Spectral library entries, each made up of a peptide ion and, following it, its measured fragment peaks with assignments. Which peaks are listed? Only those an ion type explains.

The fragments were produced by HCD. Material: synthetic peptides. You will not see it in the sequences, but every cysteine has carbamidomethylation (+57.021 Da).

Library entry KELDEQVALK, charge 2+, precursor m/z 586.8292
129.102|770 y1-H2O
130.086|91 y1-NH3
147.113|382 y1
240.134|230 b2-H2O
241.118|50 b2-NH3
242.186|38 y2-H2O
258.145|63 b2
260.197|300 y2
331.234|201 y3
353.218|17 b3-H2O
371.229|75 b3
372.183|22 b6++
421.716|70 b7++
430.303|59 y4
457.235|83 b8++
486.256|135 b4
513.779|29 b9++
558.361|57 y5
578.317|1000 precursor-NH3++
615.305|31 b5
687.404|183 y6
726.331|21 b6-NH3
743.357|77 b6
802.430|164 y7
825.402|25 b7-NH3
842.426|137 b7
896.436|27 b8-NH3
913.464|316 b8
915.515|407 y8
1009.525|22 b9-NH3
1026.548|303 b9
1044.558|464 y9
Match probability: 99%

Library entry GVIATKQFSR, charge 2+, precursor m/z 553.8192
129.103|101 a2
157.098|90 b2
175.119|69 y1
230.150|32 int(TK)
262.152|54 y2
270.181|340 b3
301.188|24 int(ATK)
341.219|166 b4
375.203|23 y6-NH3++
383.713|60 y6++
409.225|65 y3
419.233|363 y7++
424.255|22 b5-H2O
442.264|116 b5
466.766|35 b9++
475.775|1000 y8++
525.301|44 y9++
537.280|280 y4
544.818|555 precursor-H2O++
570.362|43 b6
665.372|199 y5
766.420|319 y6
837.458|344 y7
845.491|25 b8
950.544|96 y8
Match probability: 99%

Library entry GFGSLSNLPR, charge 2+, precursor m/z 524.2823
112.087|23 imm R-NH3
120.081|600 imm F
145.061|48 int(GS)
158.093|27 y1-NH3
173.128|57 int(SL-CO)
175.119|118 y1
177.102|1000 a2
201.123|65 int(SL)
202.083|33 int(SN)
205.097|350 b2
211.144|21 int(LP)
240.135|52 int(GSL-H2O)
255.145|203 y2-NH3
258.145|29 int(GSL)
262.118|93 b3
272.171|367 y2
297.156|36 int(LSN-H2O)
315.167|40 int(LSN)
331.138|70 b4-H2O
345.176|19 int(GSLS)
349.149|27 b4
368.228|51 y3-NH3
385.257|128 y3
482.271|41 y4-NH3
499.299|277 y4
515.277|61 precursor-H2O++
568.324|23 y5-H2O
569.308|25 y5-NH3
586.330|848 y5
699.414|322 y6
769.423|27 y7-NH3
786.447|212 y7
825.462|96 y8-H2O
826.443|67 y8-NH3
843.467|987 y8
Match probability: 99%

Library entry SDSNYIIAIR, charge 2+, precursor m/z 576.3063
136.076|37 imm Y
175.071|118 a2
175.119|156 y1
202.082|93 int(SN)
203.066|335 b2
250.118|18 int(NY-CO)
272.087|38 b3-H2O
278.114|17 int(NY)
288.203|121 y2
290.098|96 b3
317.109|16 int(DSN)
347.135|18 int(SNY-H2O)
359.240|486 y3
365.145|72 int(SNY)
374.740|17 y6++
386.130|105 b4-H2O
387.113|64 b4-NH3
404.141|97 b4
466.271|54 y8-H2O++
472.324|879 y4
475.276|42 y8++
478.228|35 int(SNYI)
480.174|18 int(DSNY)
539.209|85 a5
549.193|85 b5-H2O
550.177|138 b5-NH3
567.204|244 b5
567.301|152 precursor-H2O++
585.408|1000 y5
652.292|22 a6
662.277|40 b6-H2O
663.262|82 b6-NH3
680.288|80 b6
748.471|496 y6
775.360|17 b7-H2O
776.348|29 b7-NH3
793.373|36 b7
845.485|17 y7-NH3
862.514|208 y7
864.409|19 b8
932.521|63 y8-NH3
949.546|330 y8
1064.572|16 y9
Match probability: 99%